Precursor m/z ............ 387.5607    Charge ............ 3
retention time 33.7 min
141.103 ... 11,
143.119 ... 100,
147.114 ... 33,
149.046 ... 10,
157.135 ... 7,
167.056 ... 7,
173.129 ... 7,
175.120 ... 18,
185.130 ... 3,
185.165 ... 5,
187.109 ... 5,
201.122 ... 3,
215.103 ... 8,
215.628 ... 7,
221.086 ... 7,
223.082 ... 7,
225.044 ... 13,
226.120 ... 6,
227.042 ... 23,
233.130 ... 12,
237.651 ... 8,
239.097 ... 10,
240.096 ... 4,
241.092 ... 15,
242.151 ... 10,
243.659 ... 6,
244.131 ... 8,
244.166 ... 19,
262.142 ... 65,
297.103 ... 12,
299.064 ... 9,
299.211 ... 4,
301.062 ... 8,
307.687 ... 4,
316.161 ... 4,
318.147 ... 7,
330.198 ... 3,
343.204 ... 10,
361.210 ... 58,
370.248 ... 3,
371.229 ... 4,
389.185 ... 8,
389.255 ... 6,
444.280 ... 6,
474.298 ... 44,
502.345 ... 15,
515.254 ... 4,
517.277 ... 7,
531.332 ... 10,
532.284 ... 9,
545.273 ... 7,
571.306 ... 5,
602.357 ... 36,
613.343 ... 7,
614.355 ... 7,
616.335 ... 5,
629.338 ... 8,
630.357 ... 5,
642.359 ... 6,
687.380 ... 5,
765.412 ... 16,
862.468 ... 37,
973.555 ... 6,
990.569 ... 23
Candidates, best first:
* (cam)-LKPYGALVDK (more likely than not)
* LK(cam)PYGALVDK (less likely)
Precursor neutral mass: 1159.660 Da
Ion assignments for the leading candidate: y1 (147.114), y2 (262.142), y3 (361.210), y4 (474.298), y4 2+ (237.651), y6 (602.357), y7 (765.412), y8 (862.468), y9 (990.569), b2 (299.211), b5 (616.335), b6 (687.380), y2-H2O (244.131), y3-H2O (343.204), y9-NH3 (973.555), b2-H2O 2+ (141.103), a1 (143.119), int. AL-CO (157.135), int. AL (185.130), int. VD-CO (187.109), int. VD (215.103), int. GAL (242.151), int. PYG (318.147), int. PYGA (389.185)

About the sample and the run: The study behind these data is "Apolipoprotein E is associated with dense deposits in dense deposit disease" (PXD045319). The sample was obtained from Homo sapiens. Sample conditions: material: laser-microdissected glomeruli (FFPE kidney biopsy); clinical group: dense deposit disease. Proteins were cut into peptides with trypsin.